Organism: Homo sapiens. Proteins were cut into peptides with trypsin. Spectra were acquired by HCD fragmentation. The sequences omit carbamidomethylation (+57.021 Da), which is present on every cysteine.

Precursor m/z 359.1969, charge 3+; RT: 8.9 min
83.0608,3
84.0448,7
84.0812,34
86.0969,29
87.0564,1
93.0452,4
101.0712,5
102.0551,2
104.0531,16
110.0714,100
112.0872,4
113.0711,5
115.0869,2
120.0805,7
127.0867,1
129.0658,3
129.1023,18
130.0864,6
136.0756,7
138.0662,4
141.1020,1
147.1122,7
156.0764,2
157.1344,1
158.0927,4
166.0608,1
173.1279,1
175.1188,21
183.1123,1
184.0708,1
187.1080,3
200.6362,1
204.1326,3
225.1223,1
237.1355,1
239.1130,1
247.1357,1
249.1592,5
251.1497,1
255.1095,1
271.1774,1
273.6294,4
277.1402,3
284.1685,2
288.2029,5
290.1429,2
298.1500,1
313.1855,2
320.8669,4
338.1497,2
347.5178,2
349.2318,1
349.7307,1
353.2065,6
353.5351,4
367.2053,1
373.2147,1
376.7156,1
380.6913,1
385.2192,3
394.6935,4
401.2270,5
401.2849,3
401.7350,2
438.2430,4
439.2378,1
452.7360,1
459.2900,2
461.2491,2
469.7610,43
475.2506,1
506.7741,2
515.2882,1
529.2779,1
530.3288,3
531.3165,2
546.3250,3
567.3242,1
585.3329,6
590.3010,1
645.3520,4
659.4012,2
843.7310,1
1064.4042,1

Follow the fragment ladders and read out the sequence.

Precursor at m/z 359.1969 and 3+, hence neutral mass 1074.569 Da.

y ladder (C-terminus first), start = water + proton (19.018):
y1 175.1188: +156.1010 = R
y2 288.2029: +113.0841 = L/I
y3 401.2849: +113.0820 = L/I
y4 530.3288: +129.0439 = E
y5 645.3520: +115.0232 = D
Going from the last y ion to the whole peptide (MH+): 430.22 = a gap, left open

Sequence with mass gaps: {430.22}DELLR. Each L may be isoleucine.

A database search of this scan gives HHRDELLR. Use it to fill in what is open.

430.22 Da is HHR, whose residues add up to 430.219.
Calculated mass 1074.568 Da; observed 1074.569 Da.

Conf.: 99%
Labelled peaks:
imm(E-H2O)	84.04
imm(L/I)	86.10
imm(E)	102.06
imm(H)	110.07
imm(R-NH3)	112.09
b2++	138.07
y1-NH3+	158.09
y1+	175.12
y2-NH3+	271.18
b4++	273.63
y2+	288.20
b5++	338.15
b6++	394.69
y6++	401.23
y3+	401.28
y7-NH3++	461.25
y7++	469.76
y4+	530.33
y5+	645.35